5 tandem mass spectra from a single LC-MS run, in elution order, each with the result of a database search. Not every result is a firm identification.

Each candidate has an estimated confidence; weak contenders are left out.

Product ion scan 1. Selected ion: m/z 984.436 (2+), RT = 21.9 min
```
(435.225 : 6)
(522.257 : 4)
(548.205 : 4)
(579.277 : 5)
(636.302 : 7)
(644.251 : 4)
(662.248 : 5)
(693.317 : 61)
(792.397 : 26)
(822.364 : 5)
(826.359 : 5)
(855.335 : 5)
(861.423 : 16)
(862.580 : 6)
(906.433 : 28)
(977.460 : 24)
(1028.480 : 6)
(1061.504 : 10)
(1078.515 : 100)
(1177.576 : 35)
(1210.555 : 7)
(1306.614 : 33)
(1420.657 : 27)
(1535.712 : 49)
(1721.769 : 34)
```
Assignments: none
Possible sequences: no confident match

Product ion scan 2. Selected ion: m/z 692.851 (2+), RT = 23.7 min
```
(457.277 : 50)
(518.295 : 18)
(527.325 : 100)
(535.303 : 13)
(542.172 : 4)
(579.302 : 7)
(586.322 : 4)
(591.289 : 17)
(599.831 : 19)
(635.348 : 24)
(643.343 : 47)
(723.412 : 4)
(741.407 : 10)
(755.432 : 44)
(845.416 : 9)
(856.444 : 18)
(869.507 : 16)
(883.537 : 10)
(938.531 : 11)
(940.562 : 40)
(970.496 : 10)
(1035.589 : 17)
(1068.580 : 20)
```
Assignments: none
Possible sequences: unknown

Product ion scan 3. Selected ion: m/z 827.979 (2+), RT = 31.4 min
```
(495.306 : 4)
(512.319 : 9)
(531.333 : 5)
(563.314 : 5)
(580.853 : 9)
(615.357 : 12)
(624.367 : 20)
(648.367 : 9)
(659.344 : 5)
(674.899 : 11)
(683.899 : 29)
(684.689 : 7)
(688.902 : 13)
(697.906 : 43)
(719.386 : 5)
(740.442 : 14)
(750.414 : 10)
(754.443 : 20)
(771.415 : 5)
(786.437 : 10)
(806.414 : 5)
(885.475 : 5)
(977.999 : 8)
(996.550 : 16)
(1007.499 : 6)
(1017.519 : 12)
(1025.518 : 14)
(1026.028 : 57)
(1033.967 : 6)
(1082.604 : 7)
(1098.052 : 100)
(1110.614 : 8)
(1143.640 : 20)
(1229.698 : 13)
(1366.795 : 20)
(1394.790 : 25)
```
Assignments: none
Possible sequences: no reliable match

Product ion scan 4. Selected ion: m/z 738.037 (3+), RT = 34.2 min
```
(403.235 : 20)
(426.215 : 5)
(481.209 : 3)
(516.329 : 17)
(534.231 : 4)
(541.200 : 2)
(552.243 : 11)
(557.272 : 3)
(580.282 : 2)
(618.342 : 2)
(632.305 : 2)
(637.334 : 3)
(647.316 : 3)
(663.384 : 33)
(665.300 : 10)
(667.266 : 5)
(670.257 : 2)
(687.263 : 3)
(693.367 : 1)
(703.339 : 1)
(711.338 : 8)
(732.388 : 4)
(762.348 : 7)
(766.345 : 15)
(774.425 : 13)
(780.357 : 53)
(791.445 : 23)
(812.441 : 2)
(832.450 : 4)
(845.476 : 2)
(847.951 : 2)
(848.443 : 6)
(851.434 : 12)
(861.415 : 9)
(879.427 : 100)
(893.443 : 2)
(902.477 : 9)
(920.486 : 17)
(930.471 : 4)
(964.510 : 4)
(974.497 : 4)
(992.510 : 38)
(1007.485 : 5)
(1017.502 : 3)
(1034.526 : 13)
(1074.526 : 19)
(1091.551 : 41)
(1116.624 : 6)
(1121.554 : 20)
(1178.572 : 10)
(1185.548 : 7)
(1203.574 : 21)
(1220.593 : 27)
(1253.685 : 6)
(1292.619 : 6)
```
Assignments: none
Possible sequences: no confident match
Part of the spectrum fits: LGEHNIDVLEGNEQFINAAK, 3+, precursor 737.71. Ions: y6 663.38; y7 791.45; y8 920.49; y9 1034.53; y10 1091.55; y11 1220.59

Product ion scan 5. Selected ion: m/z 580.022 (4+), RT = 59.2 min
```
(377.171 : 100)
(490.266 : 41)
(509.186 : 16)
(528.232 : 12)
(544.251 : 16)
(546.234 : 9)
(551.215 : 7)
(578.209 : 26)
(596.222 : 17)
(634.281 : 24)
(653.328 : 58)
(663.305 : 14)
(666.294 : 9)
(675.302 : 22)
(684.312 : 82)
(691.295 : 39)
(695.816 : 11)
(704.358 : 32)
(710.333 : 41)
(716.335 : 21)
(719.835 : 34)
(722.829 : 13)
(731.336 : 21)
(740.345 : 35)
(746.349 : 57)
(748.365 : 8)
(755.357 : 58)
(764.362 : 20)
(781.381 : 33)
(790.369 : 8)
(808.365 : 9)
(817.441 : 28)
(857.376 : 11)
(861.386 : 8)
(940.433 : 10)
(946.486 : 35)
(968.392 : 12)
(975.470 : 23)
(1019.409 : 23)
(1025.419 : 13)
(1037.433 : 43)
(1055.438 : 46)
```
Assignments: none
Possible sequences: none found

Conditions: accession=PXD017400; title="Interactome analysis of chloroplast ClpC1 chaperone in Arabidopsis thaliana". Sample source (organism): Arabidopsis thaliana. Conditions of this sample: material: rosette leaf, StrepTactin affinity eluate. The digest was prepared with trypsin. Measured on Q Exactive.